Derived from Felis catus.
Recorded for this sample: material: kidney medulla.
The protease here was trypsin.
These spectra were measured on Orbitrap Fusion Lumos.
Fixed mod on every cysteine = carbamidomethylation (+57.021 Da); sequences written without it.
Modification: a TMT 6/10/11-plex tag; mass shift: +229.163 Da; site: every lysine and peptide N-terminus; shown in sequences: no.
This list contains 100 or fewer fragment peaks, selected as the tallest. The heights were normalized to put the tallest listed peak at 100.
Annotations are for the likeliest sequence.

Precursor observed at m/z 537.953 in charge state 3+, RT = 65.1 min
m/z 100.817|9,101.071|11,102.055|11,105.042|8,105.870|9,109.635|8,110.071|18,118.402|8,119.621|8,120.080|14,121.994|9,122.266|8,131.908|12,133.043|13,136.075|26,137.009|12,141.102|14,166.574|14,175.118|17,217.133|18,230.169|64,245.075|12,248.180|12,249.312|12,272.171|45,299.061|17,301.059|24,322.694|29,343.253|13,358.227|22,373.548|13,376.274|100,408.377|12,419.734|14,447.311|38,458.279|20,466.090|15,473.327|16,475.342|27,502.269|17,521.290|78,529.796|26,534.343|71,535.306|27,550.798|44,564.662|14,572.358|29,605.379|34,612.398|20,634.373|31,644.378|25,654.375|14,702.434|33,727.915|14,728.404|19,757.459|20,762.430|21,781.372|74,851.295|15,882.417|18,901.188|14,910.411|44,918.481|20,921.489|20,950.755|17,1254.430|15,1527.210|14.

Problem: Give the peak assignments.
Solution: y1 (376.274); y2 (447.311); y3 (534.343); y4 (605.379); y5 (702.434); b3 (535.306); b5 (781.372); b6 (910.411); a6 (882.417); immonium E (102.055); immonium F (120.080); tag ion (230.169)

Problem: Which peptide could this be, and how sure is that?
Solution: AFSMDEPASAK
Confidence: high

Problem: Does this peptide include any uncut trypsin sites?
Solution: There are none.

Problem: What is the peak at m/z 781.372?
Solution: Ion: b5. m/z: 781.372. Corresponds to the first 5 residues (AFSMD), charge 1+.